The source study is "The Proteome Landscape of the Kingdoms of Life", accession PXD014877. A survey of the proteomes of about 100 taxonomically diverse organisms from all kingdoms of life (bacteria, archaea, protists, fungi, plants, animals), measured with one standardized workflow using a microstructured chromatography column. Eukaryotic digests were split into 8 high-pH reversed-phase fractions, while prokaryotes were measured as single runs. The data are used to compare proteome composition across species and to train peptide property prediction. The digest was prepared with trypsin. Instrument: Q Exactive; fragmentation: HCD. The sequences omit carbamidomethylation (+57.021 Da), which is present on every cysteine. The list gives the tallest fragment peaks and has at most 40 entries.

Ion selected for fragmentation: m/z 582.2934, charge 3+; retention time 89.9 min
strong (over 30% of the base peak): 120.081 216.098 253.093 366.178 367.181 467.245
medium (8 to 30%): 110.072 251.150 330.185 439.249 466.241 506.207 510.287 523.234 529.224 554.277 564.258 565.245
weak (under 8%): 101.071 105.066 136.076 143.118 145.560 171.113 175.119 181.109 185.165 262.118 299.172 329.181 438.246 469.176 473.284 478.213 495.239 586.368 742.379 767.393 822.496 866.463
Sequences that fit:
  FNNSETTEHVIQGLR: 0.90
Modifications: none
Matched intensity: 15%
Precursor neutral mass: 1743.858 Da
Stretches of unproven order: F1-N2, N3-E8, H9-V10, Q12-L14
Fragment assignments:
101.071: Imm-Q
110.072: Imm-H
120.081: Imm-F
175.119: y1
262.118: b2
473.284: y4
586.368: y5
742.379: y13^2
822.496: y7